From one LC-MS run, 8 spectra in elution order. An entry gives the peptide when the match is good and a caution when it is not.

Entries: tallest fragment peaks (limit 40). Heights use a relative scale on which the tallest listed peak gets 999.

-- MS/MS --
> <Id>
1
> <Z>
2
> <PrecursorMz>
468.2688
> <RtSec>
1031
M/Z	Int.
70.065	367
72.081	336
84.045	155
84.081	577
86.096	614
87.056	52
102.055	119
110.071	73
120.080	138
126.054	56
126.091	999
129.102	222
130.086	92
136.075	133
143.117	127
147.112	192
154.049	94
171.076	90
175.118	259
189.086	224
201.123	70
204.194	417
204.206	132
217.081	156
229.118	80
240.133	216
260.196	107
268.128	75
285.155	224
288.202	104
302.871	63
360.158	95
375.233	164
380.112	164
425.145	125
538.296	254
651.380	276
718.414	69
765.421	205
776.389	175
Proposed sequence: K[Acetyl]NIYSIR 50%; else [Acetyl]-KNIYSIR 40%
The doubt is over which residue is modified.
Annotated peaks under the best match:
ion	m/z
y(1)	175.118
y(2)	288.202
y(3)	375.233
y(4)	538.296
y(5)	651.380
y(6)	765.421
b(2)	285.155
b(2)-NH3	268.128
a(1)	143.117
immonium L/I	86.096
immonium N	87.056
immonium K(ac)-NH3	126.091
immonium Y	136.075

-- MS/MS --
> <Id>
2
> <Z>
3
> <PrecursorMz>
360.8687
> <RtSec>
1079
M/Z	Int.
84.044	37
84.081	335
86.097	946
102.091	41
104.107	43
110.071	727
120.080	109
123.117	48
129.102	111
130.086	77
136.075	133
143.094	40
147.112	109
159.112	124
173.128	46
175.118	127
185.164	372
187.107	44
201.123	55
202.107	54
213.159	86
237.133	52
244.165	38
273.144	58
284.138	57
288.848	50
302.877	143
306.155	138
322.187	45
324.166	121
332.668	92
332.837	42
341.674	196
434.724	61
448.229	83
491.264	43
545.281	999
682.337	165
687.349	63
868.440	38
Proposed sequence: VLSVHPWSR 99%
Annotated peaks:
ion	m/z
y(1)	175.118
y(3)	448.229
y(4)	545.281
y(4)^2	273.144
y(5)	682.337
y(5)^2	341.674
y(7)	868.440
y(7)^2	434.724
y(8)^2	491.264
b(2)	213.159
y(5)-H2O^2	332.668
a(2)	185.164
int SV-CO	159.112
int LS-CO	173.128
int SV	187.107
int LS	201.123
int VH	237.133
int PW	284.138
int SVH-H2O	306.155
int SVH	324.166
immonium L/I	86.097
immonium H	110.071

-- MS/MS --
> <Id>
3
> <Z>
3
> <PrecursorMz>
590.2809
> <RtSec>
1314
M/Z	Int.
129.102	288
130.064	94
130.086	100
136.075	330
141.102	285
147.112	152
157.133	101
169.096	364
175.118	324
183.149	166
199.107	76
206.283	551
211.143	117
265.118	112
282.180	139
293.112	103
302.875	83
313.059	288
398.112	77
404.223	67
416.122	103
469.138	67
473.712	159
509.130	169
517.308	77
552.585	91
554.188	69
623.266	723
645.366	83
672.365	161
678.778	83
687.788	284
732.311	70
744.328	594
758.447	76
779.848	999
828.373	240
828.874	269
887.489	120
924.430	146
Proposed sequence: LPAIEPSDQGQYLC[Carbamidomethyl]R and a sodium ion in place of a proton (+21.982 Da), position not fixed by the fragments 90%
Annotated peaks:
ion	m/z
y(1)	175.118
y(7)	924.430
y(10)^2	623.266
y(11)^2	687.788
y(12)^2	744.328
y(13)^2	779.848
y(14)^2	828.373
y(14)^3	552.585
b(2)	211.143
b(3)	282.180
y(11)-H2O^2	678.778
a(2)	183.149
int PA-CO	141.102
int PA	169.096
immonium Y	136.075
y(14)^2 iso1	828.874

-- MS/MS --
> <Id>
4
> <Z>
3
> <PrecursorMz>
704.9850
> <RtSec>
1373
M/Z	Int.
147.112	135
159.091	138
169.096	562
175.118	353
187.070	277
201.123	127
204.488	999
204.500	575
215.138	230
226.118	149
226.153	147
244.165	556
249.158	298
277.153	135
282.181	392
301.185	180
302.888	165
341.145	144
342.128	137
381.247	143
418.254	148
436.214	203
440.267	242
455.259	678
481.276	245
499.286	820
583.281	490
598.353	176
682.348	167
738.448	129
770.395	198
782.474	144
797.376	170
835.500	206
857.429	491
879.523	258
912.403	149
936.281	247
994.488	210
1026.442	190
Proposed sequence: N[Deamidated]GVGNSSGLGGSVNDDVFSSSR 70%; else NGVGN[Deamidated]SSGLGGSVNDDVFSSSR 15%; else something else 15%
Annotated peaks under the best match:
ion	m/z
y(1)	175.118
y(4)	436.214
y(5)	583.281
y(6)	682.348
y(7)	797.376
y(8)	912.403
y(9)	1026.442

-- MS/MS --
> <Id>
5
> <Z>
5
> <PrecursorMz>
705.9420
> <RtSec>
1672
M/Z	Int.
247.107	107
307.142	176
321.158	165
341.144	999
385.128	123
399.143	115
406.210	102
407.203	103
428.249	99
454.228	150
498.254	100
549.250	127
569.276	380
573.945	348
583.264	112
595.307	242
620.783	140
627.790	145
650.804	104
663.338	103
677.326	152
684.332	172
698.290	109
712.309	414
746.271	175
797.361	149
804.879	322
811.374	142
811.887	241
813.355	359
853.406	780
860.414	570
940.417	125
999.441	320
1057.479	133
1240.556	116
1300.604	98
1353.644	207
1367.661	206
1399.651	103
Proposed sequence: not identified

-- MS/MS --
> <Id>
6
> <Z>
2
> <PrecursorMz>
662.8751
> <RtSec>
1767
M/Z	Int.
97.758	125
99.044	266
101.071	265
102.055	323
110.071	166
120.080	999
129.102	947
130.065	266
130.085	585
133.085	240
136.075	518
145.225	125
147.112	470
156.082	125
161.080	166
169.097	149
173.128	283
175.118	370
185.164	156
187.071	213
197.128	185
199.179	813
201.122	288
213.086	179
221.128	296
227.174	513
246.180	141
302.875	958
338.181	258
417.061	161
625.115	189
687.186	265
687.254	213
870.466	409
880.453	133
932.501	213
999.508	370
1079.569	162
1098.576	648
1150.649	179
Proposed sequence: LIVEGAVVEFVK plus a sodium ion in place of a proton (+21.982 Da), site not determined 90%
Annotated peaks:
ion	m/z
y(1)	147.112
y(2)	246.180
y(8)	870.466
y(9)	999.508
y(10)	1098.576
b(2)	227.174
b(9)	932.501
b(10)	1079.569
y(1)-H2O	129.102
y(1)-NH3	130.085
a(2)	199.179
immonium E	102.055
immonium F	120.080

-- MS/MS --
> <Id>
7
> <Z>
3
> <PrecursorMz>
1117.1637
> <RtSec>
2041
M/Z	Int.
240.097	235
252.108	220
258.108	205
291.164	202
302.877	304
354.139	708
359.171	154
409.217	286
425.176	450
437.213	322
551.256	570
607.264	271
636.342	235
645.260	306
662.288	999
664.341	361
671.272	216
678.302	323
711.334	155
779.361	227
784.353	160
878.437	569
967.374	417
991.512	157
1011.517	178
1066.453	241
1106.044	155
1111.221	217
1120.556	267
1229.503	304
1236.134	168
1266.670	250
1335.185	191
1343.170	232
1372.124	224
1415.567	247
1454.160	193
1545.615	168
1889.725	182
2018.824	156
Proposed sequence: EQNAYTLVIEAVKTEDEGEYVC[Carbamidomethyl]EASNDSGK via the M+1 peak 90%
Annotated peaks:
ion	m/z
y(3)	291.164
y(6)	607.264
y(7)	678.302
y(9)	967.374
y(11)	1229.503
y(13)	1415.567
y(17)	1889.725
y(25)^2	1372.124
b(2)	258.108
y(5)-NH3^2	252.108
b(2)-H2O	240.097
b(3)-H2O	354.139
b(4)-H2O	425.176

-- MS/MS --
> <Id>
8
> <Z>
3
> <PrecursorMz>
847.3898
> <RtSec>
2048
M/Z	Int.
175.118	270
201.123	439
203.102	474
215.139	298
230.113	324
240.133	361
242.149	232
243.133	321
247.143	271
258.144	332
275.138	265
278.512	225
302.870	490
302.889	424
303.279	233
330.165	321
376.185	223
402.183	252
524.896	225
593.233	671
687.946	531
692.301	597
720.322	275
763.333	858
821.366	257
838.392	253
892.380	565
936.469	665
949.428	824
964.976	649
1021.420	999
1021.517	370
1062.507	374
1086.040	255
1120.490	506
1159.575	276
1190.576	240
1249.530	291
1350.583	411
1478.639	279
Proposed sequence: KM[Oxidation]ESDLTQLQTEVEEAVQ[Deamidated]EC[Carbamidomethyl]R 95%
Annotated peaks:
ion	m/z
y(1)	175.118
y(4)	593.233
y(5)	692.301
y(6)	763.333
y(7)	892.380
y(8)	1021.420
y(9)	1120.490
y(10)	1249.530
y(11)	1350.583
y(12)	1478.639
b(6)	720.322
b(7)	821.366
b(8)	949.428
b(9)	1062.507
b(10)	1190.576
b(7)-H2O^2	402.183
int LT	215.139
int TQ	230.113
int QL	242.149
int DLT	330.165

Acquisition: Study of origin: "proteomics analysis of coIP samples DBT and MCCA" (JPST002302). Species of origin: Mus musculus. Sample conditions: genotype: wild type; treatment: anti-DBT antibody pull-down. Protease for the digest: trypsin. Acquisition: HCD on Q Exactive.